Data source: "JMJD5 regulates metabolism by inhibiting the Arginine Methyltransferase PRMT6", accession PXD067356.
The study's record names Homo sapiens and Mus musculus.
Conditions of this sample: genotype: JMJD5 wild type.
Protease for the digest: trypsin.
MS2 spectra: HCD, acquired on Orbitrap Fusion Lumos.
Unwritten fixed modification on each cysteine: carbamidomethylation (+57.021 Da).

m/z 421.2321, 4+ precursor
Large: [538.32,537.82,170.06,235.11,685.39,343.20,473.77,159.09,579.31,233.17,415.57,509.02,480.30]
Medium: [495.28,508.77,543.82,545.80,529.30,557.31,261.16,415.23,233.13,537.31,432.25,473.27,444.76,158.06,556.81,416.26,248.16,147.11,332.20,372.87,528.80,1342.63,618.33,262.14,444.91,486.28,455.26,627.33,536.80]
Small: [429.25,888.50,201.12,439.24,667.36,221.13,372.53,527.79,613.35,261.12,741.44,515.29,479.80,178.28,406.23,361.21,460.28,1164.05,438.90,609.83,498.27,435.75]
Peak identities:
ion	m/z
y1 +K	147.11
y2 +T	248.16
y6	741.44
y7 +F	888.50
y7^2	444.76
y8^2 +T	495.28
y9^2 +T	545.80
y10^2 +Y	627.33
b2 +FL	261.16
b3 +A	332.20
b4 +P	429.25
y7-H2O^2	435.75
y8-H2O^2	486.28
y9-H2O^2	536.80
y10-H2O^2	618.33
a2	233.17
Top hit: FLAPYTTFSRIHTK, secure, 99%
Mods: none | Calculated mass: 1680.8988 Da | Backbone bonds with an ion: 9 of 13 | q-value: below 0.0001 | Protein: Proteasomal ATPase-associated factor 1 (PAAF1, Q9BRP4) | Protein's organism: Homo sapiens | Precursor neutral mass: 1680.899 Da